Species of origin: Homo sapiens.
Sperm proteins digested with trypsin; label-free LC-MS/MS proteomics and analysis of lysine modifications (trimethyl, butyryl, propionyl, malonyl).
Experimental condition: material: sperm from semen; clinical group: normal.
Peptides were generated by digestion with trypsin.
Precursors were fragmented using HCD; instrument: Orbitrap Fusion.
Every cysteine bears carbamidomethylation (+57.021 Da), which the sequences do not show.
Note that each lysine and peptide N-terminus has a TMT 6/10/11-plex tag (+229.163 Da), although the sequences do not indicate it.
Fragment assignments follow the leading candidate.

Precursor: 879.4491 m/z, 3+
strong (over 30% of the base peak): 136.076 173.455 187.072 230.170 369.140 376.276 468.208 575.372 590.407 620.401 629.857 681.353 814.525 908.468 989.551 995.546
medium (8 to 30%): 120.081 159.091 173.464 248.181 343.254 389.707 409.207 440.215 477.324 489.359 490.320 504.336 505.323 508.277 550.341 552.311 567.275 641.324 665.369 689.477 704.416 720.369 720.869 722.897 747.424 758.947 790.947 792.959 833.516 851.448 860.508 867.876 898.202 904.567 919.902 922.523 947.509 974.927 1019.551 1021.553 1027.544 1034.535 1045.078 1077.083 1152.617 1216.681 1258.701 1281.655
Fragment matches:
y1 376.276
b6 989.551
cleaved tag 230.170
immonium Y 136.076
y3 575.372
b4 747.424
y4 704.416
y2 504.336
b8 1281.655
b5 860.508
immonium F 120.081
y7 1034.535
b7 1152.617
immonium W 159.091
b1 343.254
y6 947.509
Match: IVSW[Dioxidation]LEYESSFSNEEAQK
Confidence: 85%
Mods: dioxidation on W4; Share of listed intensity explained: 34%; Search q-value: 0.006; Protein match: Peptidyl-prolyl cis-trans isomerase FKBP4 (FKBP4, Q02790); Protein positions: 296-313; Residues whose order the peaks leave open: V2-W4, S9-F11, N13-E14